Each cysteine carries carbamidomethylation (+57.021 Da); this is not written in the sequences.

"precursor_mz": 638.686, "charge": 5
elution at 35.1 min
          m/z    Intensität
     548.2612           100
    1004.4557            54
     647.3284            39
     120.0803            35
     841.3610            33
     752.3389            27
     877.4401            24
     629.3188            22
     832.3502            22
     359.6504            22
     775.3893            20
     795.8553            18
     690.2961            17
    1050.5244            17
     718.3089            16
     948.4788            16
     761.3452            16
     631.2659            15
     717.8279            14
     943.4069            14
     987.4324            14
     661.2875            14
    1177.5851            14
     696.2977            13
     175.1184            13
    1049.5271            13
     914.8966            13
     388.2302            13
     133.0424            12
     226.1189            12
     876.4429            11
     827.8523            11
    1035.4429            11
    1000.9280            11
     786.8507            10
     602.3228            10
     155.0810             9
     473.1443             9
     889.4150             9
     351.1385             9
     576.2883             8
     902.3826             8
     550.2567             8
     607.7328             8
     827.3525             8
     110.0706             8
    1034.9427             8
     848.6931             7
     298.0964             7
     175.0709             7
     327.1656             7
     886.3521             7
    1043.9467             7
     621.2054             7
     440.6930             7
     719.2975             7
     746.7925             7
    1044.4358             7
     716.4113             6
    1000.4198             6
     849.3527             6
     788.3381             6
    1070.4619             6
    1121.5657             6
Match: ARECNSPSPAHGGLSCFGNSVDNQVCNVR [99%]
PTMs: only the fixed ones
Elemental formula: C127H201N45O46S3
Theoretical neutral mass: 3188.3934 Da
Bond coverage: 18 of 28
Neutral mass: 3188.394 Da
Residues whose order the peaks leave open: A1-N5, P7-S8, P9-A10, H11-G13, D22-N23, N27-V28
Marked peaks: 110.0706 [imm. H], 120.0803 [imm. F], 133.0424 [imm. C(cam)], 175.1184 [y1], 351.1385 [b6-NH3 2+], 359.6504 [b6 2+], 388.2302 [y3], 548.2612 [y4], 631.2659 [b5], 647.3284 [y5], 661.2875 [b13 2+], 696.2977 [b20 3+], 717.8279 [b14 2+], 752.3389 [b15-H2O 2+], 761.3452 [b15 2+], 775.3893 [y6], 832.3502 [b16-H2O 2+], 841.3610 [b16 2+], 902.3826 [b8], 914.8966 [b17 2+], 943.4069 [b18 2+], 987.4324 [y8-NH3], 1000.4198 [b19 2+], 1000.9280 [b19 2+ isotope], 1004.4557 [y8], 1034.9427 [b20-H2O 2+], 1035.4429 [b20-H2O 2+ isotope], 1043.9467 [b20 2+], 1070.4619 [b10]

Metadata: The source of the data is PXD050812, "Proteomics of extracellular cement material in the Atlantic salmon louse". Sample: Lepeophtheirus salmonis. Experimental condition: material: cement (egg string material); time: adult female; extract: SDS-PAGE gel band at 100 kDa. The digestion used trypsin. The peptide ions were fragmented by HCD; the mass spectrometer was Orbitrap Eclipse.